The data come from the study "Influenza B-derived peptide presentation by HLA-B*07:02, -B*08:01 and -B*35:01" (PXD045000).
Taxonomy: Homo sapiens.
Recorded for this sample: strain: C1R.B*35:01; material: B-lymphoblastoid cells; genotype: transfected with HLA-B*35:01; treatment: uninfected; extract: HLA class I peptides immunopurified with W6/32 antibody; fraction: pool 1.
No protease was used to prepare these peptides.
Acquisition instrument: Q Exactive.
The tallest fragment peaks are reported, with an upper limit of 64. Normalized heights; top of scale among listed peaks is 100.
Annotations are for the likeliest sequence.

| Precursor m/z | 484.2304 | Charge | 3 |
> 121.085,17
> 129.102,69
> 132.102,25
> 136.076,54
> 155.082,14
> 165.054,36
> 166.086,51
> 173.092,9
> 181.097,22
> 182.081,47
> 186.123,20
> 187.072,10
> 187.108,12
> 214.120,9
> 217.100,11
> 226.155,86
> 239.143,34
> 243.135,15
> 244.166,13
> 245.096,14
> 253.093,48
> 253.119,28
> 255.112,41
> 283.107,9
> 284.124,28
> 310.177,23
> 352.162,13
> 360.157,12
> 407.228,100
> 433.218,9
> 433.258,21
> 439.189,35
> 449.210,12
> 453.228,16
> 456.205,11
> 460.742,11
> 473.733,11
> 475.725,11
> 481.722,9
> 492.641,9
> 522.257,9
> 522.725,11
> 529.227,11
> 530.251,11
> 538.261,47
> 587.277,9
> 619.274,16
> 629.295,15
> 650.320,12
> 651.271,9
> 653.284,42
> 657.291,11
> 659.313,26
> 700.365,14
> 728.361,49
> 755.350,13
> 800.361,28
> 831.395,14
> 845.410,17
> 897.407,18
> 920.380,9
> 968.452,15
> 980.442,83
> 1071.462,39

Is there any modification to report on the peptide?
Yes. What should be reported: oxidation on M1.

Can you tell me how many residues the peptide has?
12 residues.

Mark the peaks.
| m/z | ion |
|---|---|
| 136.076 | imm Y |
| 181.097 | b2-CH4SO |
| 182.081 | y1 |
| 217.100 | a2 |
| 245.096 | b2 |
| 253.119 | y4-NH3^2 |
| 310.177 | y2 |
| 352.162 | internal VHD |
| 360.157 | internal PFD |
| 407.228 | y3 |
| 439.189 | internal SVHD |
| 456.205 | b8-H2O^2 |
| 522.257 | y4 |
| 522.725 | b9^2 |
| 530.251 | y9^2 |
| 629.295 | b6-CH4SO |
| 659.313 | y5 |
| 728.361 | b7-CH4SO |
| 845.410 | y7 |
| 980.442 | b9-CH4SO |

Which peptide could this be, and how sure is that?
1) M[+15.9949]PFDVSVHDPKY [99%]

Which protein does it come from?
GREB1-like protein (GREB1L, Q9C091), residues 1382 to 1393.

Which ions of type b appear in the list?
b2 and b9.

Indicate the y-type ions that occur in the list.
y1, y2, y3, y4, y5, y7 and y9.